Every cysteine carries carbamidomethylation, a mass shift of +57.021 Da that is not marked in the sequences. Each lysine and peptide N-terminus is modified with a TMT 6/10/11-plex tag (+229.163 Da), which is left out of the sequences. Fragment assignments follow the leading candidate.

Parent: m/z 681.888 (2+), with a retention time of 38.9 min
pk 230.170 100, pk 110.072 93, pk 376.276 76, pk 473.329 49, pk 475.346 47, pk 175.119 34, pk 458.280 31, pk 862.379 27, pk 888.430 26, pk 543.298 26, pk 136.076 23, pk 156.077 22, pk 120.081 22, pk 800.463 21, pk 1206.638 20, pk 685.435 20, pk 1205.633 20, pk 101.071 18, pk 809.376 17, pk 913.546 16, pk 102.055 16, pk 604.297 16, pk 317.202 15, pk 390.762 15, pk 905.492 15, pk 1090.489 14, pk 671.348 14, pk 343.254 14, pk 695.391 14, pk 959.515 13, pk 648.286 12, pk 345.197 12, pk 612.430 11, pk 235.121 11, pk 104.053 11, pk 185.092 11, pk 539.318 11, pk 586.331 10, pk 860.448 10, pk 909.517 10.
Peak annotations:
376.28  y1 +K
475.35  y2 +V
905.49  y5 +WED
343.25  b1 +L
458.28  b2 +D
888.43  b5 +WED
102.06  Imm-E
230.17  cleaved tag
Potential peptides:
#1 LDWEDVK	0.95
Modified residues: only the fixed ones | Chemical formula: C57[13C]8H101N11[15N]2O18 | Cleavages seen: 4 of 6 | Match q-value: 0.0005 | Neutral mass: 1361.761 Da

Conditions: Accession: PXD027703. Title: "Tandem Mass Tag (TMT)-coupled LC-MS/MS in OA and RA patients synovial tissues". The sample was taken from Homo sapiens. Sample details: run type: fraction series; material: synovial tissue; mixed groups: rheumatoid arthritis pools and osteoarthritis pools; extract: high pH reversed-phase peptide fraction. The protein sample was treated with trypsin for digestion. Instrument used: Q Exactive. Fragmentation used: HCD.